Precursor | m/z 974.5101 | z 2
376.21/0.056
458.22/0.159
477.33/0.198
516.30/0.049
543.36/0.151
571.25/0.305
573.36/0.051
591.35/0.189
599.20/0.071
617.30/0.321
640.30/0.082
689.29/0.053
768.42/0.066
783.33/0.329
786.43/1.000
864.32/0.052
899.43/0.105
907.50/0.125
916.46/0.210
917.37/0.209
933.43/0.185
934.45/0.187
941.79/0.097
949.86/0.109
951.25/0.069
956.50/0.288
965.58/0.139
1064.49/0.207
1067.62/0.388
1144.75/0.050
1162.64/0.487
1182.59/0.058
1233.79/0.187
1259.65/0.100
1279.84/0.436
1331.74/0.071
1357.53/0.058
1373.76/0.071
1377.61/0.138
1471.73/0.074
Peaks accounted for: {"376.21": "y1 +K[+229.1629]", "477.33": "y2 +T", "689.29": "y4 +PD", "786.43": "y5 +P", "899.43": "y6 +L", "1067.62": "y8 +PA", "1331.74": "y10 +PS[+79.9663]", "516.30": "b3 +[+229.1629]-AQS", "617.30": "b4 +T", "1162.64": "b9", "1259.65": "b10 +P", "1471.73": "b12 +PD", "768.42": "y5-H2O", "1233.79": "y10-H3PO4", "599.20": "b4-H2O", "783.33": "b6-H3PO4", "864.32": "b6-NH3", "1064.49": "b9-H3PO4", "1373.76": "b12-H3PO4", "965.58": "precursor-H2O++"}
Putative peptide: [+229.1629]-AQSTPS[+79.9663]PALPPDTK[+229.1629]
How sure: confident
Other contenders: nothing close
Modifications: a TMT 6/10/11-plex tag on the N-terminus, phosphorylation on S6 and a TMT 6/10/11-plex tag on K14; Molecular formula: C77[13C]8H141N18[15N]2O29P; Precursor error: -3.3 ppm; Bonds covered: 8 of 13; Source protein: Msx2-interacting protein (SPEN, Q96T58); Protein positions: 2510-2523; Taxon: Homo sapiens; Neutral mass: 1947.006 Da; Stretches of unproven order: A1-S3, P5-S6, P7-A8, P11-D12

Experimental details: Sampled organism(s): Homo sapiens. The sample: strain: HEK293T; material: cells; extract: phosphopeptide enrichment (Fe-NTA); fraction: 5. Protein cleavage by trypsin. Peptides were fragmented with CID and the spectra were recorded on Orbitrap Fusion Lumos. Low-resolution MS/MS; allow 0.5 m/z on fragment masses.